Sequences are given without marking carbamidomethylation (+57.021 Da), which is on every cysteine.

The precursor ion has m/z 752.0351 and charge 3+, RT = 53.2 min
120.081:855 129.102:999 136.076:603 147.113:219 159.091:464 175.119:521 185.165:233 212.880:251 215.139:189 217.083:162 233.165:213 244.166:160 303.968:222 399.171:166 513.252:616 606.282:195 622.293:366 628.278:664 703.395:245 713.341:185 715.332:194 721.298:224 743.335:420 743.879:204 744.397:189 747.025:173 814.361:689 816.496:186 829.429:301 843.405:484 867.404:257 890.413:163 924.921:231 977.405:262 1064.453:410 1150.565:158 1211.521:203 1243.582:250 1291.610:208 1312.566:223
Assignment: IKSEEIEITFSYWDGSGHR
Conf.: 0.98
Next best: none
Formula: C101H148N26O33
Monoisotopic mass: 2253.0702 Da
Precursor mass error: +5.9 ppm
Backbone bonds with an ion: 8 of 18
Protein: Protein FAM50A (FAM50A, Q14320)
Location: 194-212
Organism: Homo sapiens
Fragment ions: 175.12 = y1; 513.25 = y5; 628.28 = y6; 814.36 = y7; 1064.45 = y9; 1211.52 = y10; 1312.57 = y11; 829.43 = b7; 399.17 = y7-NH3++; 215.14 = int(IT); 217.08 = int(SE); 120.08 = F immonium; 136.08 = Y immonium; 159.09 = W immonium

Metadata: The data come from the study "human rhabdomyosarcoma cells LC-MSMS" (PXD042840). Sample species: Homo sapiens. Recorded for this sample: strain: RD cell line; EV-A71 strain H; material: cells; medium: DMEM with 2% FBS; treatment: EV-A71 infection + Pien Tze Huang; dose: 20 µg/mL Pien Tze Huang; MOI 0.01; time: 24 h. Digestion protease: trypsin. Instrument used: Q Exactive HF. Fragmentation used: HCD.